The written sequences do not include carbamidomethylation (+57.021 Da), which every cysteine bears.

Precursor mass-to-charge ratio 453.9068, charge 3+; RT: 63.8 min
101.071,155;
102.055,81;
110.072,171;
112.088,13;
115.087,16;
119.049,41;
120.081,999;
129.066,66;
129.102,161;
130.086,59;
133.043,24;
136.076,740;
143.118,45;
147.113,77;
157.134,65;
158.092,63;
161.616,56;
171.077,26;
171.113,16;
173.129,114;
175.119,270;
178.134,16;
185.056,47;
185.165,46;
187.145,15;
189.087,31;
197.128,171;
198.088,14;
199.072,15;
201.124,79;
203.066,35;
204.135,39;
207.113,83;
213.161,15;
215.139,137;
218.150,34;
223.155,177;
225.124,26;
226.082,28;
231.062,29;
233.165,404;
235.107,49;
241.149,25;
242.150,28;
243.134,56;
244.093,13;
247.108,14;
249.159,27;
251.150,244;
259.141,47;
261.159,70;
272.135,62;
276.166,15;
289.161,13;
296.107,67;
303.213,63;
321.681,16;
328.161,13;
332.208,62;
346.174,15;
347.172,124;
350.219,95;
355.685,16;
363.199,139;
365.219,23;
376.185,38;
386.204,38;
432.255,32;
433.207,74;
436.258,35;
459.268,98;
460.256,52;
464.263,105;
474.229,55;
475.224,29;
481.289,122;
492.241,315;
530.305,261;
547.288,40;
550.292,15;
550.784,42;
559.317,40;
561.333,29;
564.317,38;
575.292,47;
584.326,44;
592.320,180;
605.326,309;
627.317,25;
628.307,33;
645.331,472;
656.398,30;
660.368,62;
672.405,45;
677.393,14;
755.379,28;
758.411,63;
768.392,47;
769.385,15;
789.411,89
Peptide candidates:
  HLVNQYLESTR, 99%
Modified residues: none
Formula: C59H94N18O19
Precursor mass error: +3.2 ppm
Stretches of unproven order: H1-L2
Identified fragments:
immonium Y	136.076
y4	492.241
y5	605.326
y1	175.119
b2	251.150
b5	592.320
a2	223.155
immonium H	110.072
immonium Q	101.071
y3	363.199
b4	464.263
b3	350.219
immonium E	102.055
y1-NH3	158.092
b3-H2O	332.208
y4-H2O	474.229
b5-NH3	575.292
y2-NH3	259.141
y6	768.392
y6-NH3++	376.185
b6	755.379
y2	276.166
y3-NH3	346.174
immonium R-NH3	112.088

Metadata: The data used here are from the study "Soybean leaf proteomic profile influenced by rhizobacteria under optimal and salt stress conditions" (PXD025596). Species of origin: Glycine max. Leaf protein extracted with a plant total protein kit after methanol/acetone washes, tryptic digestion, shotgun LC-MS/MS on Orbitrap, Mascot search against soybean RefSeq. Sample conditions: material: leaf; setting: growth chamber, vermiculite; time: 28 days after planting. Enzymatic digestion was performed using trypsin. The instrument in this experiment was Q Exactive HF.